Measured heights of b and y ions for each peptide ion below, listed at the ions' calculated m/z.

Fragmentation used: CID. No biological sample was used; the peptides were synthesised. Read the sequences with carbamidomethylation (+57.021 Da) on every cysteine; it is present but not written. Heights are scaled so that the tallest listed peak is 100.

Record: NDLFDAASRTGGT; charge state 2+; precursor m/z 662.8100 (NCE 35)
835.3904 (int. 100) [y9]
990.4639 (int. 95) [b9]
578.2892 (int. 82) [y6]
982.4589 (int. 80) [y10]
343.1612 (int. 73) [b3]
491.2572 (int. 52) [y5]
603.2809 (int. 48) [b12++]
649.3264 (int. 42) [y7]
747.3308 (int. 42) [b7]
1091.5116 (int. 41) [b10]
720.3635 (int. 36) [y8]
490.2296 (int. 30) [b4]
335.1561 (int. 25) [y4]
605.2566 (int. 23) [b5]
834.3629 (int. 20) [b8]
574.7702 (int. 19) [b11++]
1148.5331 (int. 16) [b11]
676.2937 (int. 16) [b6]
1095.5430 (int. 16) [y11]
230.0771 (int. 12) [b2]
546.2595 (int. 10) [b10++]
548.2751 (int. 9) [y11++]
325.1668 (int. 5) [y7++]
495.7356 (int. 5) [b9++]
1205.5546 (int. 4) [b12]
234.1084 (int. 2) [y3]
1210.5698 (int. 1) [y12]
418.1989 (int. 1) [y9++]

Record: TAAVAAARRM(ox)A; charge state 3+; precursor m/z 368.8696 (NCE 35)
466.7584 (int. 100) [y9++]
173.0921 (int. 14) [b2]
431.2398 (int. 13) [y8++]
502.2769 (int. 10) [y10++]
381.7056 (int. 6) [y7++]
434.7592 (int. 3) [b9++]
244.1292 (int. 2) [b3]
343.1976 (int. 1) [b4]
346.1870 (int. 1) [y6++]
356.7086 (int. 1) [b8++]
310.6685 (int. 1) [y5++]
237.0903 (int. 1) [y2]
485.2718 (int. 1) [b6]
414.2347 (int. 1) [b5]
712.4100 (int. 1) [b8]
620.3297 (int. 1) [y5]
197.0994 (int. 1) [y3++]

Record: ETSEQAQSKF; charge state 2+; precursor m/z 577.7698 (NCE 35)
381.2133 (int. 100) [y3]
495.2303 (int. 66) [b9++]
509.2718 (int. 49) [y4]
708.3675 (int. 35) [y6]
774.3264 (int. 32) [b7]
294.1812 (int. 25) [y2]
924.4421 (int. 25) [y8]
861.3585 (int. 24) [b8]
462.7247 (int. 18) [y8++]
989.4534 (int. 17) [b9]
166.0863 (int. 14) [y1]
447.1722 (int. 11) [b4]
646.2679 (int. 10) [b6]
837.4101 (int. 7) [y7]
513.2485 (int. 5) [y9++]
1025.4899 (int. 5) [y9]
231.0975 (int. 5) [b2]
354.6874 (int. 3) [y6++]
419.2087 (int. 1) [y7++]
318.1296 (int. 1) [b3]

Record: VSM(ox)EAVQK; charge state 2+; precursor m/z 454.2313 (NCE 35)
445.2769 (int. 100) [y4]
721.3549 (int. 43) [y6]
404.6971 (int. 30) [y7++]
361.1811 (int. 22) [y6++]
808.3869 (int. 21) [y7]
574.3195 (int. 19) [y5]
374.2398 (int. 15) [y3]
534.2228 (int. 11) [b5]
761.3498 (int. 10) [b7]
187.1077 (int. 9) [b2]
633.2913 (int. 8) [b6]
275.1714 (int. 6) [y2]
147.1128 (int. 5) [y1]
463.1857 (int. 3) [b4]
334.1431 (int. 1) [b3]

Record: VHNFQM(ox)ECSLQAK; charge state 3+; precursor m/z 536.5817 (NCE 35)
451.6949 (int. 100) [b7++]
706.3552 (int. 91) [y6]
546.3246 (int. 86) [y5]
626.3045 (int. 66) [b5]
387.1736 (int. 59) [b6++]
491.7202 (int. 57) [y8++]
695.7975 (int. 54) [b11++]
835.3978 (int. 53) [y7]
731.3161 (int. 40) [b12++]
459.2926 (int. 32) [y4]
346.2085 (int. 22) [y3]
686.3052 (int. 20) [y11++]
353.6812 (int. 18) [y6++]
773.3399 (int. 18) [b6]
218.1499 (int. 18) [y2]
631.7682 (int. 18) [b10++]
498.2459 (int. 17) [b4]
313.6559 (int. 16) [b5++]
575.2263 (int. 15) [b9++]
418.2025 (int. 13) [y7++]
555.7495 (int. 12) [y9++]
237.1346 (int. 11) [b2]
902.3825 (int. 11) [b7]
982.4332 (int. 9) [y8]
629.2838 (int. 8) [y10++]
351.1775 (int. 5) [b3]
531.7102 (int. 2) [b8++]
1062.4132 (int. 2) [b8]
230.1499 (int. 1) [y4++]
273.6659 (int. 1) [y5++]
754.8347 (int. 1) [y12++]
1262.5293 (int. 1) [b10]
1149.4452 (int. 1) [b9]
176.0924 (int. 1) [b3++]
1110.4918 (int. 1) [y9]

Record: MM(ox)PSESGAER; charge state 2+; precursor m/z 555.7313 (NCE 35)
832.3795 (int. 100) [y8]
279.0832 (int. 27) [b2]
416.6934 (int. 7) [y8++]
490.2111 (int. 4) [y9++]
519.2521 (int. 3) [y5]
648.2947 (int. 2) [y6]
432.2201 (int. 1) [y4]
592.2106 (int. 1) [b5]
735.3268 (int. 1) [y7]
463.1680 (int. 1) [b4]
679.2426 (int. 1) [b6]
979.4149 (int. 1) [y9]
936.3438 (int. 1) [b9]
736.2640 (int. 1) [b7]
175.1190 (int. 1) [y1]
376.1359 (int. 1) [b3]
304.1616 (int. 1) [y2]
375.1987 (int. 1) [y3]
807.3011 (int. 1) [b8]
260.1297 (int. 1) [y5++]
368.1670 (int. 1) [y7++]